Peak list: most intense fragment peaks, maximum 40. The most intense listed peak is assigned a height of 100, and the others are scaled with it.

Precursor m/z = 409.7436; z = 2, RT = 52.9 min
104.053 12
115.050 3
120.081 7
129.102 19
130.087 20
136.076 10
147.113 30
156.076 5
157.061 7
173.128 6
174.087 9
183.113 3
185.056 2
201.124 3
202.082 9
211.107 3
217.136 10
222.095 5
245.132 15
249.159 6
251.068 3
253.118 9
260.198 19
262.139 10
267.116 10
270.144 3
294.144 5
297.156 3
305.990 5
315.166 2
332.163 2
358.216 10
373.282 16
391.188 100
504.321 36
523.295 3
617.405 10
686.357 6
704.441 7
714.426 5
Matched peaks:
y1 +K 147.113
y2 +L 260.198
y3 +L 373.282
y4 +M 504.321
y5 +I 617.405
y6 +S 704.441
b2 +NS 202.082
b3 +I 315.166
y1-H2O 129.102
y1-NH3 130.087
b2-NH3 185.056
b3-H2O 297.156
a2 174.087
internal SIM 332.163
internal IML 358.216
imm M 104.053
Interpretation: NSIMLLK [good, 95%]
Chemical formula: C36H67N9O10S | Calculated mass: 817.4732 Da | Error: -0.6 ppm | Intensity explained: 46% | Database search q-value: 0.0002 | Residues the ladder does not order: none

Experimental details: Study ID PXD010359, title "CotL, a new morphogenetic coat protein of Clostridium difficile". The origin of the sample is Clostridioides difficile 630. The study characterises CotL, a spore coat protein of Clostridioides difficile needed for assembly of the spore coat and exosporium. Shotgun proteomics of purified spores was used to identify spore proteins. Only one run, from strain 630 spores, is deposited here. Sample conditions: strain: 630; material: spores; extract: total spore proteins, urea 8 M. The digestion used trypsin. The fragmentation method was HCD, and the measurements were made on Q Exactive HF.